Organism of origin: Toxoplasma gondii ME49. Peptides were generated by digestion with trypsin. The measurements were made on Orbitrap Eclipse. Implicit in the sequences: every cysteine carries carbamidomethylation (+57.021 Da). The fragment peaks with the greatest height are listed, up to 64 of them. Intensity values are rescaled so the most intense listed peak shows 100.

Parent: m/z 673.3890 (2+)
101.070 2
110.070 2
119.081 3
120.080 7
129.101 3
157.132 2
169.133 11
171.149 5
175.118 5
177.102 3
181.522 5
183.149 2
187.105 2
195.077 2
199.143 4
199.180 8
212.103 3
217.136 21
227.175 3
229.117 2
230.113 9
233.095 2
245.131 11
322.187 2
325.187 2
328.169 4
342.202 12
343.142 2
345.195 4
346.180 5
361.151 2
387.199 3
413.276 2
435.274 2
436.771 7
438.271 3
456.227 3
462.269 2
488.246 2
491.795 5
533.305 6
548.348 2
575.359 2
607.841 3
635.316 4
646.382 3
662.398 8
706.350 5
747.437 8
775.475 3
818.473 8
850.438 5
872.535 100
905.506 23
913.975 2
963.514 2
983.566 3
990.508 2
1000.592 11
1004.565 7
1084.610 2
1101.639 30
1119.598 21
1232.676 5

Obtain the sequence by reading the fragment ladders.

Precursor m/z 673.3890, charge 2+, neutral mass 1344.763 Da.

y ladder from the C-terminus, baseline water + proton = 19.018:
y1 175.118: +156.100 = R
y(n) 462.269: +287.151 = a gap that fits M + R (order open)
y(n) 533.305: +71.036 = A
y(n) 646.382: +113.077 = L/I
y(n) 747.437: +101.055 = T
y(n) 818.473: +71.036 = A
y(n) 905.506: +87.033 = S
y(n) 1004.565: +99.059 = V
y(n) 1119.598: +115.033 = D
y(n) 1232.676: +113.078 = L/I
MH+ minus the last y ion: 113.09 = L/I

b-ion series, N-terminus onward, starting at 1.007 (a proton):
b2 227.175: +226.168 = maybe L/I + L/I
b3 342.202: +115.027 = D
b(n) 1084.610: +742.408 = a stretch of undetermined residues
Spacing between the final b ion and MH+ minus water: 243.15 = a gap that fits R + S (order open)

The complement of y 462.269 lies 200.10 from b 1084.610: a gap that fits L/I + S, or T + V (order open)
The complement of y 175.118 lies 87.05 from b 1084.610: S

Reading, N- to C-terminus: LLDVSATLA[200.10 Da]SR (unresolved stretches are given as masses). L stands for leucine or isoleucine, which have the same mass.

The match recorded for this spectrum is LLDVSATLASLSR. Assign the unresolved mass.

- SL: calculated 200.116, observed 200.10
Its calculated mass is 1344.761 Da, and the precursor gives 1344.763.

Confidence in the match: confident
Interpreted peaks:
  175.118 y1
  199.180 a2
  227.175 b2
  342.202 b3
  462.269 y4
  533.305 y5
  607.841 y12-H2O 2+
  646.382 y6
  747.437 y7
  818.473 y8
  905.506 y9
  1004.565 y10
  1084.610 b11
  1119.598 y11
  1232.676 y12
Probable co-eluting peptide: IMTQPINLIFR [z=2] - b2 245.131, y2 322.187, b3 346.180, y3 435.274, y5 662.398, y7 872.535, y8 1000.592, y9 1101.639